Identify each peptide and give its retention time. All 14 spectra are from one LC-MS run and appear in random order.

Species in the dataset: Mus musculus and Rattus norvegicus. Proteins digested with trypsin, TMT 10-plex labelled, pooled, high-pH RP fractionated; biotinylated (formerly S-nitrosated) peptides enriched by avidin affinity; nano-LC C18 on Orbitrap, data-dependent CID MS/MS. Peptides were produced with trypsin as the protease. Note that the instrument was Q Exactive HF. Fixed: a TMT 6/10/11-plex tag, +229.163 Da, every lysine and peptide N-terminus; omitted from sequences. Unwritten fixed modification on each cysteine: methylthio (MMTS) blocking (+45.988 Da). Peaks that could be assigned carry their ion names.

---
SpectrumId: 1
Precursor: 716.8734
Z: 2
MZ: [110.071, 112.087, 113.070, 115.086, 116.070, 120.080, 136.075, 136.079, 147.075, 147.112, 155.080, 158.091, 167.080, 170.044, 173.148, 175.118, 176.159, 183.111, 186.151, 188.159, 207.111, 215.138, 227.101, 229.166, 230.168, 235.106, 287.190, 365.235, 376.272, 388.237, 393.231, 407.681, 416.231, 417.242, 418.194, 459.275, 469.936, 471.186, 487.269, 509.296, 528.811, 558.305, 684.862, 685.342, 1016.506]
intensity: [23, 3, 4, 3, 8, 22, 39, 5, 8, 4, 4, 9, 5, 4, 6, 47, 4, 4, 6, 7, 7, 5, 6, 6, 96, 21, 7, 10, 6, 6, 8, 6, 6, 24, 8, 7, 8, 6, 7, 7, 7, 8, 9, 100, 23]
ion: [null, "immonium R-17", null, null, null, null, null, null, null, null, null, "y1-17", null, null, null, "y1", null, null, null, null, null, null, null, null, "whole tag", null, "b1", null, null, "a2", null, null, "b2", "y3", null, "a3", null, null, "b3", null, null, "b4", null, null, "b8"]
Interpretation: GEAATELDLER
P(correct): 0.99
Not ruled out: nothing close
tR = 111.1 min

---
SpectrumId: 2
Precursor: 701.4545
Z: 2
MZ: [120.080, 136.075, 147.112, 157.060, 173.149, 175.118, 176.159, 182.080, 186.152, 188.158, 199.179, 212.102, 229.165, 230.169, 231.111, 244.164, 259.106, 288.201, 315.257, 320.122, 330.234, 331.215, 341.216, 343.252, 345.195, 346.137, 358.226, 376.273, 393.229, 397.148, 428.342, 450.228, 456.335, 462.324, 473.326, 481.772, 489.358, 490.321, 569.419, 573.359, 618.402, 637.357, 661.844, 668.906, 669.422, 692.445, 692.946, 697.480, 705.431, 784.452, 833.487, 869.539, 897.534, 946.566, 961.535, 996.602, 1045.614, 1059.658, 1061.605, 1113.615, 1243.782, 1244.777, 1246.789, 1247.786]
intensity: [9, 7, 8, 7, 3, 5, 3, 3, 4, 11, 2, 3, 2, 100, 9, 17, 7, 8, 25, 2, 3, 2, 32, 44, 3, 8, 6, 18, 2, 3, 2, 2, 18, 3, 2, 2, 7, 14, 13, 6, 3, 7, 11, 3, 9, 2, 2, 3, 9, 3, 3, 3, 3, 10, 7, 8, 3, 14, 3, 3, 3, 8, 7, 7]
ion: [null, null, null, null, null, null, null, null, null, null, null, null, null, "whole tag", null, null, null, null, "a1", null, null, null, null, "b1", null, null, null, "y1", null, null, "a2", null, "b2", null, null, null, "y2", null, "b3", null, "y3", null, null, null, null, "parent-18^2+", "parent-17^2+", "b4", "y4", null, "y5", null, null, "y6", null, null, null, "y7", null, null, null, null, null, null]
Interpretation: ILLQSELK
P(correct): 0.99
Not ruled out: nothing close
tR = 157.0 min

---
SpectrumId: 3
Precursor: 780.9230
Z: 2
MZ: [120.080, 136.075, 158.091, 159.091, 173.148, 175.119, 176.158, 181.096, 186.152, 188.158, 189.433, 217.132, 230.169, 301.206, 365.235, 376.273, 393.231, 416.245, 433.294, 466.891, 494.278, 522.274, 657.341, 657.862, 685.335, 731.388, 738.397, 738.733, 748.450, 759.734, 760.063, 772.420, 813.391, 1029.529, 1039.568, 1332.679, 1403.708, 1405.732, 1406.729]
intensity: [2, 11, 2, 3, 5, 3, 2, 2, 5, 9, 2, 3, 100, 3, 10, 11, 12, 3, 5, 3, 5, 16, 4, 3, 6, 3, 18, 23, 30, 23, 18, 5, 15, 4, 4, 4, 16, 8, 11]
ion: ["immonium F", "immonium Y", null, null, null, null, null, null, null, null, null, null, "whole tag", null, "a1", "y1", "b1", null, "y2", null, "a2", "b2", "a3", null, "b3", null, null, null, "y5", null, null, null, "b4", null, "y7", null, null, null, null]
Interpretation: YEYQPFAGK
P(correct): 0.99
Not ruled out: nothing close
tR = 139.1 min

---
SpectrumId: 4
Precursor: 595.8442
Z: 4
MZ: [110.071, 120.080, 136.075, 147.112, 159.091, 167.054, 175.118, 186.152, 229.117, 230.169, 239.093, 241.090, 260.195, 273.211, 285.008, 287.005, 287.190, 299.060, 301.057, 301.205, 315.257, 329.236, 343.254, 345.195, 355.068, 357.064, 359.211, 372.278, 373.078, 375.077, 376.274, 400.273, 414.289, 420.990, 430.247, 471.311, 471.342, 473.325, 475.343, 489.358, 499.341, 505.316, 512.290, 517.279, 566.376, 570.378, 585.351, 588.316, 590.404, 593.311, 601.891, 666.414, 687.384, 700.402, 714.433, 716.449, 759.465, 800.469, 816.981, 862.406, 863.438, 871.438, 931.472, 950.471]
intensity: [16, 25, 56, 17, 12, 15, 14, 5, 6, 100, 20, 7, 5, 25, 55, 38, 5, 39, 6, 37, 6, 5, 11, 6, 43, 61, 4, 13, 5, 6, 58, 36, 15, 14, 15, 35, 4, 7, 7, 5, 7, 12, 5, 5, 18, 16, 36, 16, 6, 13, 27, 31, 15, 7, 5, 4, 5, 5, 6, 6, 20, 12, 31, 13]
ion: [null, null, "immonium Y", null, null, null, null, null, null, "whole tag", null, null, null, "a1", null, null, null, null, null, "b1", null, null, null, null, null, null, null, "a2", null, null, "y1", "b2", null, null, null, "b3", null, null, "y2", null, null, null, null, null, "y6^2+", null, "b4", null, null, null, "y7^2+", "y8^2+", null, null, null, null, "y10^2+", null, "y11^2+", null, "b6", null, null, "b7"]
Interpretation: AVANYDSVEAGEKLVK
P(correct): 0.99
Not ruled out: nothing close
tR = 139.9 min

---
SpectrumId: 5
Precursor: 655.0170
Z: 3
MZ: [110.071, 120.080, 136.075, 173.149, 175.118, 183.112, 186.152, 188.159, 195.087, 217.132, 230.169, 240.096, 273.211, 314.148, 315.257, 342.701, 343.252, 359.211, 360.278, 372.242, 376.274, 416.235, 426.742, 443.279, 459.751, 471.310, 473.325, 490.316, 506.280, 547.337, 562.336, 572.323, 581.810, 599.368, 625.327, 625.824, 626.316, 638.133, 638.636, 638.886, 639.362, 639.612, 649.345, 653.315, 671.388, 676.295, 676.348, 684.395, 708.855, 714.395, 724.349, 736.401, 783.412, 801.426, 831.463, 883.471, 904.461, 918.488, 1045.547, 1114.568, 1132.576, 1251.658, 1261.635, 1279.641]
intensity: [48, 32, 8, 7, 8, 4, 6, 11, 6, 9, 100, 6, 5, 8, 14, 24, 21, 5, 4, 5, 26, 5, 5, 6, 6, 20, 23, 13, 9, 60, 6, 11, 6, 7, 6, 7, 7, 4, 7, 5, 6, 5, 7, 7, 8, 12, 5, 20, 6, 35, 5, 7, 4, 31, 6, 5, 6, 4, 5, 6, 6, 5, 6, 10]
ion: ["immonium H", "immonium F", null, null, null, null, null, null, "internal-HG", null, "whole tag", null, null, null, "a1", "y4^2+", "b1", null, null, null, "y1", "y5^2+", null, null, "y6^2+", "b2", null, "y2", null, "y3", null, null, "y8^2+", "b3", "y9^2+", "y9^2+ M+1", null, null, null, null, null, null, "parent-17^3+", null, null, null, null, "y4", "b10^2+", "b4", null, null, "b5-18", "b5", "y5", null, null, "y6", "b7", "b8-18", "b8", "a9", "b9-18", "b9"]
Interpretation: LQQDSPFSFHGNK
P(correct): 0.99
Not ruled out: nothing close
tR = 127.0 min

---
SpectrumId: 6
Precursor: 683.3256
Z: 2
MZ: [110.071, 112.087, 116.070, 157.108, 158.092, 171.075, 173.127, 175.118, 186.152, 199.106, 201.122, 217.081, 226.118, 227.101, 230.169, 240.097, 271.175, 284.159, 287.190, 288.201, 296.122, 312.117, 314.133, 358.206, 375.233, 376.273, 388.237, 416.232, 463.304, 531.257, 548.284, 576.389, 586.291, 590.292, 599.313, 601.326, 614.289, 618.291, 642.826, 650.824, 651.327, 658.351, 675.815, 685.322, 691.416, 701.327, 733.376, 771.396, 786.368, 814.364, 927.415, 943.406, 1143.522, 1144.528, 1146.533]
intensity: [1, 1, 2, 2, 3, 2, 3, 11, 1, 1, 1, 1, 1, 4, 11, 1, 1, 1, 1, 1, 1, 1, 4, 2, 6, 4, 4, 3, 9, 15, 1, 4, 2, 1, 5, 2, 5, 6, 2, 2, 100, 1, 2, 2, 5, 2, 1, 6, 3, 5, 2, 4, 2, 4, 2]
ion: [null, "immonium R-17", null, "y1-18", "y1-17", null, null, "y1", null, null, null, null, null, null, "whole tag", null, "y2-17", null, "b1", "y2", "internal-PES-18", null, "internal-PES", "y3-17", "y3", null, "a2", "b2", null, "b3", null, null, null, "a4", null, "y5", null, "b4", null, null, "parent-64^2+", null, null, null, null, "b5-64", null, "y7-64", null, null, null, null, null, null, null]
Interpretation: GEDSM(ox)PESLR
P(correct): 0.99
Not ruled out: nothing close
tR = 63.9 min

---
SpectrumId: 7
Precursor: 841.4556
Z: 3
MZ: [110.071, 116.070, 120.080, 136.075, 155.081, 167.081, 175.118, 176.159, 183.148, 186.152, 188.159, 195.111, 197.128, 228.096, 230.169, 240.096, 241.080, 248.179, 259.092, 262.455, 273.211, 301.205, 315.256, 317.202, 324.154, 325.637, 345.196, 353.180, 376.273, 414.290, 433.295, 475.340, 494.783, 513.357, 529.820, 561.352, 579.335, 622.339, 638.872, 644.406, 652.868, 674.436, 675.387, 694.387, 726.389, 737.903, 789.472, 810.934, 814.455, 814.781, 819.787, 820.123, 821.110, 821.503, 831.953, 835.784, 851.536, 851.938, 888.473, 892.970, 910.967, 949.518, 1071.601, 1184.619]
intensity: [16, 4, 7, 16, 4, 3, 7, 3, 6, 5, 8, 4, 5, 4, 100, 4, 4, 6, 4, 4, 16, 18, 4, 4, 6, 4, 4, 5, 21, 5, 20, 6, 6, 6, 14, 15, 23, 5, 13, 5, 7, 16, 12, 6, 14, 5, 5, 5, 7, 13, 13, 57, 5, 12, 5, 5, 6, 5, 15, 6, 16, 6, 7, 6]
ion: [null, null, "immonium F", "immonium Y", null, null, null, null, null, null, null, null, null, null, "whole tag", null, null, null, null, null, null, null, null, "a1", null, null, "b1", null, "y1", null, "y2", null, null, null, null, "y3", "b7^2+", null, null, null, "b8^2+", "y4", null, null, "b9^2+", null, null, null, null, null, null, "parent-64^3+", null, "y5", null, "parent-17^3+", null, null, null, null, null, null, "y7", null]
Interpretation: DGKNNVAFM(ox)SYFLQGK
P(correct): 0.99
Not ruled out: nothing close
tR = 158.9 min

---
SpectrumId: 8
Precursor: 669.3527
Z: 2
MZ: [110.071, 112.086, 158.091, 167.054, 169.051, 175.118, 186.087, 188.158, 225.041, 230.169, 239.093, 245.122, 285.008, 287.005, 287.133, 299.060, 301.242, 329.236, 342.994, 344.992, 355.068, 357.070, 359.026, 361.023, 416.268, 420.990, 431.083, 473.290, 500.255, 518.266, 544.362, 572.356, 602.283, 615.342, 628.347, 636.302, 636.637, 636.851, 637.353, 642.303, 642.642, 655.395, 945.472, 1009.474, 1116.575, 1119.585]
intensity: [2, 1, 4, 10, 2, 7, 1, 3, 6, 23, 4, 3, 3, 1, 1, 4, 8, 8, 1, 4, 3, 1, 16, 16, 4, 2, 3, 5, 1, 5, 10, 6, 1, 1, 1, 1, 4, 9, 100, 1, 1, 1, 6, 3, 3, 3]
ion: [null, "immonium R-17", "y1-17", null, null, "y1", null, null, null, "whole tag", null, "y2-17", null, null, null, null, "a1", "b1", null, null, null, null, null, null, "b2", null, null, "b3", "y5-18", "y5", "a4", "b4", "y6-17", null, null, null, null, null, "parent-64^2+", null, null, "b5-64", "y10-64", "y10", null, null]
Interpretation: VSGVM(ox)TQGASR
P(correct): 0.99
Not ruled out: nothing close
tR = 64.7 min

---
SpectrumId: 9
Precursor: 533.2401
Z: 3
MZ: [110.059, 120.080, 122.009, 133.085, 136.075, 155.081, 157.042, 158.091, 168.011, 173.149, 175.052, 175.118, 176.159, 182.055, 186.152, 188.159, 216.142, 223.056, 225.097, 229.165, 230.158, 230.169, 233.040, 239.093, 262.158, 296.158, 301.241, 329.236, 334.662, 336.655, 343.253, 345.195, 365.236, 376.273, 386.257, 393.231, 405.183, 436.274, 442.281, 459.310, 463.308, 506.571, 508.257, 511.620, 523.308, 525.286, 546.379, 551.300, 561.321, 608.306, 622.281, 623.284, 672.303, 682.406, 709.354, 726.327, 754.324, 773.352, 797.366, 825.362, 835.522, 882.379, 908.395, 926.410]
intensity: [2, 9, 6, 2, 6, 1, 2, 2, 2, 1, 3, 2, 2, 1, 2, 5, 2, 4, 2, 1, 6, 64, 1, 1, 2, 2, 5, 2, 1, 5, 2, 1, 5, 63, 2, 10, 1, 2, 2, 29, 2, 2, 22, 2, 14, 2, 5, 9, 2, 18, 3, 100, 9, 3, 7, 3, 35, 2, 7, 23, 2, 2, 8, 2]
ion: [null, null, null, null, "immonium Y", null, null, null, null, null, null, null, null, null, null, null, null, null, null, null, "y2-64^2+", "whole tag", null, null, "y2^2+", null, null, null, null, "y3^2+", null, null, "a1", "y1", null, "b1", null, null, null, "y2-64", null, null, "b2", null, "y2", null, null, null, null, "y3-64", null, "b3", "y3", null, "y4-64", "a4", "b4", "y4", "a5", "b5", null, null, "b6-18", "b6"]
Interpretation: YDDMATCM(ox)K
P(correct): 0.99
Not ruled out: nothing close
tR = 132.2 min

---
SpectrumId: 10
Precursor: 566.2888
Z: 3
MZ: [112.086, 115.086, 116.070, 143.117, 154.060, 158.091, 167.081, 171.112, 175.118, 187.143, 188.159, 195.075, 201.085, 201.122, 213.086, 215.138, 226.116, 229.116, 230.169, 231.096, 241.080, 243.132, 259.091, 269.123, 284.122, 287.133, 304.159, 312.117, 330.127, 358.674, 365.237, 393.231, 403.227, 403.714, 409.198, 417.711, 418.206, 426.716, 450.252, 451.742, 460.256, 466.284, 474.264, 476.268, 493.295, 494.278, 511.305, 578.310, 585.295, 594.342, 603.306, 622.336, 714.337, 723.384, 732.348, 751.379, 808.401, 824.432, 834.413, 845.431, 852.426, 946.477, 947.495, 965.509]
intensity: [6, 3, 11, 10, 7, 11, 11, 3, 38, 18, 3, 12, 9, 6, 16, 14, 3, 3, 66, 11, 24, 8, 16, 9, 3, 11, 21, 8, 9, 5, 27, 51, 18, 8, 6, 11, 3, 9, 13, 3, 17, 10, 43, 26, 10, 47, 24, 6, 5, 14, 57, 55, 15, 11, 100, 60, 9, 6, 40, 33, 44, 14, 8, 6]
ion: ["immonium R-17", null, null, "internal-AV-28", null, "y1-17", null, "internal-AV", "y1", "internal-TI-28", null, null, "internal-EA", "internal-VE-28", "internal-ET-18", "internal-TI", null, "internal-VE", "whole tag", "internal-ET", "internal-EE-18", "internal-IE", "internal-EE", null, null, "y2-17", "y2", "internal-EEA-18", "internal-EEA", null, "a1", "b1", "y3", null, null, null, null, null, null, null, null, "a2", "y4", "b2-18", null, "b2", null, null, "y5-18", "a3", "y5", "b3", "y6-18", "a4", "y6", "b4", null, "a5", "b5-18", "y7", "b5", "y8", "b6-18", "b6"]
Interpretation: YTQETIEEAVER
P(correct): 0.99
Not ruled out: nothing close
tR = 135.5 min

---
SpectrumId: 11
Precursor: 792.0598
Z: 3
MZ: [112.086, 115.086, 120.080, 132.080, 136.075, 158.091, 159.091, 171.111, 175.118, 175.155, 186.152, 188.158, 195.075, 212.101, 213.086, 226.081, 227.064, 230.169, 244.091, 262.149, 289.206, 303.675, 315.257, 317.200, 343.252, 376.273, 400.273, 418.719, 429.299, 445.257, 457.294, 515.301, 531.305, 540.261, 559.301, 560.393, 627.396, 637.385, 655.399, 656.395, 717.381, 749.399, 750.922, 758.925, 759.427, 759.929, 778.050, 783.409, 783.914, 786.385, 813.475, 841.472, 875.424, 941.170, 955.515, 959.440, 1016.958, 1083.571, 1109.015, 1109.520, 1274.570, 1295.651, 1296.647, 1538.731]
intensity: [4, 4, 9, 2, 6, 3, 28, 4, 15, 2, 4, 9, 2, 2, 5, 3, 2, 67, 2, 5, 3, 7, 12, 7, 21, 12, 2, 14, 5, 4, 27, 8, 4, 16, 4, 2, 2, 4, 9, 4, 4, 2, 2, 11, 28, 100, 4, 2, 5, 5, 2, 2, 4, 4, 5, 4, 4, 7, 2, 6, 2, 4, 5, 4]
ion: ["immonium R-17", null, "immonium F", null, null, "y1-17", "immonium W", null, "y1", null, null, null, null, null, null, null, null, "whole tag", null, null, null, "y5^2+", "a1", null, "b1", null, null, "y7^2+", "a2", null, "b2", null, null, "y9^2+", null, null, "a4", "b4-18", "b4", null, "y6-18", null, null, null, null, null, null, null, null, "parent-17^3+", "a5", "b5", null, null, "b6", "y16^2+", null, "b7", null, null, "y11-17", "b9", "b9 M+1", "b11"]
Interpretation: LNPTWNQPDQDTEAGFRR
P(correct): 0.99
Not ruled out: nothing close
tR = 126.3 min

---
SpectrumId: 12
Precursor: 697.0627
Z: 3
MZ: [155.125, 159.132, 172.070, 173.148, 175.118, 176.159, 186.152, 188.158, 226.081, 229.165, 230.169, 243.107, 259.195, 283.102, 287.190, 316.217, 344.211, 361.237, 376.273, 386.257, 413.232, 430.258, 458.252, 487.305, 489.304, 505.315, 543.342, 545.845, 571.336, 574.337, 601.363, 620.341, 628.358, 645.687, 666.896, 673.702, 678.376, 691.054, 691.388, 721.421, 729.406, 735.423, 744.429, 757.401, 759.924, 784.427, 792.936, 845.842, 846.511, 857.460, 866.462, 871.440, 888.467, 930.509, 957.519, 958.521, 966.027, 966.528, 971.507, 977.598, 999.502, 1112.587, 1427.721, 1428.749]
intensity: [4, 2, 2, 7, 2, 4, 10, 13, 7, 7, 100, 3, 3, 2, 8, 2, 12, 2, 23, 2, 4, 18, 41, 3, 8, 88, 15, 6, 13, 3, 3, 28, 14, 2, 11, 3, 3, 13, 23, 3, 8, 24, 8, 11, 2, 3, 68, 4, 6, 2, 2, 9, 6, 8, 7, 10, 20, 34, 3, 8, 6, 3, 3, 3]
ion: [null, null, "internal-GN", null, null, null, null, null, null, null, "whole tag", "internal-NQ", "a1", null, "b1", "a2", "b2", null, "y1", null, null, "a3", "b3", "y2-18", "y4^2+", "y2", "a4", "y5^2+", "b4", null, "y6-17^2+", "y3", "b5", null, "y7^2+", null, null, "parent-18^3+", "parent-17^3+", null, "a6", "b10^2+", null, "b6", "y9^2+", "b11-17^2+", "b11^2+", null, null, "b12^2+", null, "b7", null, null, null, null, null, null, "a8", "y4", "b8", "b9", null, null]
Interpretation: GGNLGENQIKDEK
P(correct): 0.99
Not ruled out: nothing close
tR = 91.4 min

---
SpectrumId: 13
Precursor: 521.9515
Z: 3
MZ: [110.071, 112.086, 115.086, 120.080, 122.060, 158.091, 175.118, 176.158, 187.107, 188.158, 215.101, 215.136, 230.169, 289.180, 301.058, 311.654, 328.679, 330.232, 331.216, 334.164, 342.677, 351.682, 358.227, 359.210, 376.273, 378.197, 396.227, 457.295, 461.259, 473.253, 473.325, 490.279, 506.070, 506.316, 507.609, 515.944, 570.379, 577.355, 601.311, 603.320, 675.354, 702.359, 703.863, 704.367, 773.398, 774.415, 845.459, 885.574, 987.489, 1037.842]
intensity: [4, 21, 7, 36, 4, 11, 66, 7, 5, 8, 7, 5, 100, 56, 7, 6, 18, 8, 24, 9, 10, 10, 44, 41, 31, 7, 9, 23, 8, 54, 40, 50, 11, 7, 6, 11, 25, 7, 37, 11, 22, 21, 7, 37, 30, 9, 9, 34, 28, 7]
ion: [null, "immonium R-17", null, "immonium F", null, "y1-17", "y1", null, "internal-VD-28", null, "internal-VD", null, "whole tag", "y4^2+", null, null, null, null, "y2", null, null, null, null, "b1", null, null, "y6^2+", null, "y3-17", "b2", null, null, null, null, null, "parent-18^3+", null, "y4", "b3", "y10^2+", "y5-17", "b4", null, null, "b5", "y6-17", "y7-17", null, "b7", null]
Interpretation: ENQTAVDVFRR
P(correct): 0.99
Not ruled out: nothing close
tR = 92.3 min

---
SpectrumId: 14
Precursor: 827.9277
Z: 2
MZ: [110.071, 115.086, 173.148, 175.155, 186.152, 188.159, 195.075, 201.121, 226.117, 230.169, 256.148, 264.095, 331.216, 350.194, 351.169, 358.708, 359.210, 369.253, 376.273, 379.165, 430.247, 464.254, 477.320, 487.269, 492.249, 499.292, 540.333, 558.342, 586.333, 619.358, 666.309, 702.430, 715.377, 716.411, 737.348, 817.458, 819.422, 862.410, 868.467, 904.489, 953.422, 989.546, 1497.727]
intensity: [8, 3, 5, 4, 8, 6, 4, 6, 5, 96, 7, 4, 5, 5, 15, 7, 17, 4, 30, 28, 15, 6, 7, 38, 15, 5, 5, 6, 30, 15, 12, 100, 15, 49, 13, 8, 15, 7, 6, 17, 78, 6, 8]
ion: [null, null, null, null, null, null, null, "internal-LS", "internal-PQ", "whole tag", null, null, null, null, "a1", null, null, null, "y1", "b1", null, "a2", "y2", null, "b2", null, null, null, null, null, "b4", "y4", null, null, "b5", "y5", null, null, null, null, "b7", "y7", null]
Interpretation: CLSSATDPQTK
P(correct): 0.99
Not ruled out: nothing close
Further peaks fit a co-eluting peptide: EAGVEM(ox)DDEEDLSTPNEK [z=3] - b2 430.247, b3 487.269, b4 586.333, y3 619.358, b5 715.377, y4 716.411, b6 862.410, y6 904.489
tR = 115.7 min